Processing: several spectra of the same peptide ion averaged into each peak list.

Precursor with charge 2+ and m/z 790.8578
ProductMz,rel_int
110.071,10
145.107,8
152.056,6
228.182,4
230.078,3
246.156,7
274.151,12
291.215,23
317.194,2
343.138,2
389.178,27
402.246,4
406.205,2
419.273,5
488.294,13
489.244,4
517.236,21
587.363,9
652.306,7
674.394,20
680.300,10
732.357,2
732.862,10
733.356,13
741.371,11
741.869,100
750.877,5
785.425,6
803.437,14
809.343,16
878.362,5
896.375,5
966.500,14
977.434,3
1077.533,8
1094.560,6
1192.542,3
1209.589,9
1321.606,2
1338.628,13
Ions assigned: [(291.215, "y1"), (419.273, "y2"), (1192.542, "y8"), (274.151, "b1"), (389.178, "b2"), (517.236, "b3"), (680.300, "b4"), (809.343, "b5"), (896.375, "b6"), (402.246, "y2-NH3"), (488.294, "y3-H3PO4"), (587.363, "y4-H3PO4"), (674.394, "y5-H3PO4"), (803.437, "y6-H3PO4"), (966.500, "y7-H3PO4"), (1094.560, "y8-H3PO4"), (1209.589, "y9-H3PO4"), (878.362, "b6-H2O"), (977.434, "b7-H2O"), (246.156, "a1"), (489.244, "a3"), (652.306, "a4"), (741.869, "precursor-H3PO4^2"), (145.107, "whole tag")]
Peptide call: [iTRAQ4plex]-EDQYESVS[Phospho]QK[iTRAQ4plex]
Reliability: almost certain, 99%
PTMs: an iTRAQ 4-plex tag on the N-terminus, phosphorylation on S8 and an iTRAQ 4-plex tag on K10 | Chemical formula: C58[13C]6H102N15[15N]2O27P | Theoretical neutral mass: 1579.7011 Da | Share of listed intensity explained: 78% | Bond coverage: 8 of 9

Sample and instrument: Source organism: Plasmodium falciparum. Fragmentation was carried out by HCD.